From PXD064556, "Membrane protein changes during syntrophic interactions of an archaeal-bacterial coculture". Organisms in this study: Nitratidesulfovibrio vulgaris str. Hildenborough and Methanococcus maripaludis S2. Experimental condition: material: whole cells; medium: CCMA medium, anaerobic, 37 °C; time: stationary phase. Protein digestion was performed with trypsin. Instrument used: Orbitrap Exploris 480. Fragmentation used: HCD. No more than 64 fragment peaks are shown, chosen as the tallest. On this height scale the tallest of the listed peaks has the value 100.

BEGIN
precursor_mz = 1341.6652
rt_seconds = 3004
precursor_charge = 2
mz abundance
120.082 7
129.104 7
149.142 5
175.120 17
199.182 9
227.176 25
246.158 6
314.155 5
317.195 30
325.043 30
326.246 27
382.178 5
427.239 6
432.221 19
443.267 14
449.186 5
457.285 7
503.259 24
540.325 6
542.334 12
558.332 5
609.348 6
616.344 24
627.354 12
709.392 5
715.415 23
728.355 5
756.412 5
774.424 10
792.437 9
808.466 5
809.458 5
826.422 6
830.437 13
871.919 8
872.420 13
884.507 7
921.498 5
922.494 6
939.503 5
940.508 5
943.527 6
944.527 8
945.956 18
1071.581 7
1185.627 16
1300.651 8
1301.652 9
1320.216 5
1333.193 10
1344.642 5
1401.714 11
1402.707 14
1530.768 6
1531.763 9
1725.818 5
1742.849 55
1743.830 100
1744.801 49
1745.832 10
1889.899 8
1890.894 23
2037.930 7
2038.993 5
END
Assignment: LLVMTSFFPDETDNQLDVLADAAR at M+1, probability 0.85; or another sequence or form, probability 0.15
Modifications: none | Elemental formula: C118H185N29O40S | Theoretical neutral mass: 2680.3054 Da | From protein: Uncharacterized protein (DVU_0337, Q72F77) | Protein positions: 490-513 | Observed mass: 2681.316 Da (M+1 peak) | Order not shown by the fragments: S6-F7, P9-D10
Peak labels: y16+ (1742.85), y3+ (317.20), b3+ (326.25), b2+ (227.18), y5+ (503.26), y6+ (616.34), y7+ (715.42), y17+ iso1 (1890.89), y4+ (432.22), y1+ (175.12), y11+ (1185.63), y13+ iso1 (1402.71), y8+ (830.44), y16++ iso1 (872.42), b6-H2O+ (627.35), y13+ (1401.71), b7-H2O+ (774.42), y12+ iso1 (1301.65), a2+ (199.18), y14+ iso1 (1531.76), b7+ (792.44), y12+ (1300.65), y9+ iso1 (944.53), y16++ (871.92), y17+ (1889.90), b4+ (457.29), immonium F (120.08), y10+ (1071.58), y14+ (1530.77), y9+ (943.53), b8-H2O+ iso1 (922.49), y2+ (246.16), b5-H2O+ (540.33), b8+ iso1 (940.51), b8+ (939.50), y16-NH3+ (1725.82), b5+ (558.33), internal-SFF (382.18), b8-H2O+ (921.50)